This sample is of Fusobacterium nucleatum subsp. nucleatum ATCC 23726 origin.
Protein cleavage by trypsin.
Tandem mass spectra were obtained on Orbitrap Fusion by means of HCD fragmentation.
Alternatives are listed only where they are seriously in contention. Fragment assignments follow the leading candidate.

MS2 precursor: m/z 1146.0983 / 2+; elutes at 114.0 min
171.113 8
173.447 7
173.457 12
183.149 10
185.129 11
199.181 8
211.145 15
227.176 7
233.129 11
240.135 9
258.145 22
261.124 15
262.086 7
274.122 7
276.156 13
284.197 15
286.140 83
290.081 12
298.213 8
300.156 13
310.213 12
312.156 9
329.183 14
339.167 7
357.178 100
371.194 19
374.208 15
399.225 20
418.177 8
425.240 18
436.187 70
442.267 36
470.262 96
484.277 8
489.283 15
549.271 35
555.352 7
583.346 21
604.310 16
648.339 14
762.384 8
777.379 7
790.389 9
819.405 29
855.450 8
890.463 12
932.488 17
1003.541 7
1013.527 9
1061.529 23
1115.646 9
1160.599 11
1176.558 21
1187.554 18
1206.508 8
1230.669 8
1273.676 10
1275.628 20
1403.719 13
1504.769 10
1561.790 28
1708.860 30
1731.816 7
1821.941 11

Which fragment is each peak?
* 357.178 = b4
* 470.262 = b5
* 286.140 = b3
* 436.187 = y3
* 442.267 = a5
* 549.271 = y4
* 1708.860 = y15
* 819.405 = y7
* 1561.790 = y14
* 1061.529 = y9
* 258.145 = a3
* 583.346 = b6
* 1176.558 = y10
* 1275.628 = y11
* 399.225 = internal DVAL
* 932.488 = y8
* 284.197 = internal VAL
* 329.183 = a4
* 648.339 = y5
* 300.156 = internal ELG
* 1403.719 = y12
* 276.156 = y2
* 290.081 = internal C[+57.0215]E
* 185.129 = internal AL
* 1821.941 = y16
* 1504.769 = y13
* 1115.646 = b11
* 199.181 = internal LI-CO
* 298.213 = internal ALI
* 1230.669 = b12
* 171.113 = internal VA
* 762.384 = y6
* 418.177 = y3-H2O
* 339.167 = b4-H2O
* 555.352 = a6
* 262.086 = internal C[+57.0215]E-CO
* 1003.541 = y18++
* 227.176 = internal LI
* 274.122 = internal IC[+57.0215]

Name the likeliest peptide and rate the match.
ADVALIFGTKVDELGNVIC[+57.0215]EK [high]
Probable second peptide in the scan: YPIVSIEDGLGEDDWDGWVK/2 at m/z 1147.04, with b2 261.124, b3 374.208, y4 489.283, y5 604.310, y6 790.389, y10 1206.508